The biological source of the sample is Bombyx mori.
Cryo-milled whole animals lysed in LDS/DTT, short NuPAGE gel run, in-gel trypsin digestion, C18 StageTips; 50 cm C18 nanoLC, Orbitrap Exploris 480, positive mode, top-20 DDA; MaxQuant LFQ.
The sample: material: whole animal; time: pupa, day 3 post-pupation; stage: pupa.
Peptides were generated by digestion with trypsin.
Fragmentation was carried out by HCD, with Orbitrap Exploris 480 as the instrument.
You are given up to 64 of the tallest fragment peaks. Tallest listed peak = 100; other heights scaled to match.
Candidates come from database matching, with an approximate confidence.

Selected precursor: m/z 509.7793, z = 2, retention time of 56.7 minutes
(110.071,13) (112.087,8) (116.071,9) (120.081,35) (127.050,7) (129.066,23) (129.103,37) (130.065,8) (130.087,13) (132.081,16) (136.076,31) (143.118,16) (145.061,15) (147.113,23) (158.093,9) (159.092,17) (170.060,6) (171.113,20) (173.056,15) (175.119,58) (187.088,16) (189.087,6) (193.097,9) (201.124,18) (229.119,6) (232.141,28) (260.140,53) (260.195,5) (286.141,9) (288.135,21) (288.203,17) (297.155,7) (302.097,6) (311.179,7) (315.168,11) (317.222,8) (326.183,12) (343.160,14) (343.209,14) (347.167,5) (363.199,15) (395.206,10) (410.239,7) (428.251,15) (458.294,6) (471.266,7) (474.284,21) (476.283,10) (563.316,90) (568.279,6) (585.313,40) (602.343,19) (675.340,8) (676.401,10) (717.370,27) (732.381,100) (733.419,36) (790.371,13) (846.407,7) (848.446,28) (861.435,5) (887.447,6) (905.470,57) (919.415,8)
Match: LGN(deam)GISITSR (very high, 99%)
PTMs: deamidation on N3
Molecular formula: C42H75N13O16
Theoretical neutral mass: 1017.5455 Da
Share of listed intensity explained: 33%
Cleavages seen: 8 of 9
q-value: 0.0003
Protein match: Hemocytin (P98092)
Protein's organism: Bombyx mori
Order not fixed by the main ion series: T8-S9
Labelled peaks:
| m/z | ion |
|---|---|
| 175.119 | y1 |
| 363.199 | y3 |
| 476.283 | y4 |
| 563.316 | y5 |
| 676.401 | y6 |
| 733.419 | y7 |
| 848.446 | y8 |
| 905.470 | y9 |
| 171.113 | b2 |
| 286.141 | b3 |
| 343.160 | b4 |
| 158.093 | y1-NH3 |
| 143.118 | a2 |
| 315.168 | a4 |
| 112.087 | imm. R-NH3 |